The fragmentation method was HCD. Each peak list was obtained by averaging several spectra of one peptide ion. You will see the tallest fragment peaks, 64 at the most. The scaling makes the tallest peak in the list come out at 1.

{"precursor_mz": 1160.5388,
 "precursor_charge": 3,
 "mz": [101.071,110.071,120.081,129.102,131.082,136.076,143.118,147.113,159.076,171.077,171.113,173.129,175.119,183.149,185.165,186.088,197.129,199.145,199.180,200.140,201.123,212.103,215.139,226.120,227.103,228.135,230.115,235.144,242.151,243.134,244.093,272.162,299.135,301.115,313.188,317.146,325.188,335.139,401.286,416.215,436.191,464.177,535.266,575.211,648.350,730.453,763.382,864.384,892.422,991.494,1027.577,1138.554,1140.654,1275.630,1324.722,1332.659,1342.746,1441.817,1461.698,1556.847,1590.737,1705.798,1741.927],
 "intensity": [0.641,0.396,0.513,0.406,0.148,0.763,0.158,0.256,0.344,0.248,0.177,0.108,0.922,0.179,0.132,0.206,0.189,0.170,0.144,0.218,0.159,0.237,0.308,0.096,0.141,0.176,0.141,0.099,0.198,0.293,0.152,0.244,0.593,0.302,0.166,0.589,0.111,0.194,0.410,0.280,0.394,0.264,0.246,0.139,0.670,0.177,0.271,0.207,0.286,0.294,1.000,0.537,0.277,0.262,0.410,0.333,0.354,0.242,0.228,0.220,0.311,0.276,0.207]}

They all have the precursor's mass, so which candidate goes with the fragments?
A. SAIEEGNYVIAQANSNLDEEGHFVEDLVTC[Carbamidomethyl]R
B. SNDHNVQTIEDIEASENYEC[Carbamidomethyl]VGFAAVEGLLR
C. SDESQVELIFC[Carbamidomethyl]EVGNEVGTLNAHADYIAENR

Option: A; peptide: SAIEEGNYVIAQANSNLDEEGHFVEDLVTC[Carbamidomethyl]R. For the b and y ions, the match counts are 17 for A, 3 for B and 1 for C.

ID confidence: confident
Ions assigned: y1 175.12 | imm. Y 136.08 | y5 648.35 | imm. Q 101.07 | y2-H2O 317.15 | y9 1138.55 | imm. F 120.08 | imm. H 110.07 | y3 436.19 | b2 159.08 | y11 1332.66 | y13 1590.74 | int. IE-CO 215.14 | int. EGN 301.12 | y8 991.49 | int. IE 243.13 | y7 892.42 | y14 1705.80 | y6 763.38 | int. EGNY 464.18 | b12 1275.63 | y4 535.27 | b3 272.16 | y12 1461.70 | int. NL-CO 200.14 | b8 864.38 | int. AN 186.09 | y2 335.14 | int. NL 228.14 | int. IAQ 313.19 | int. VT 201.12 | a2 131.08 | int. VT-CO 173.13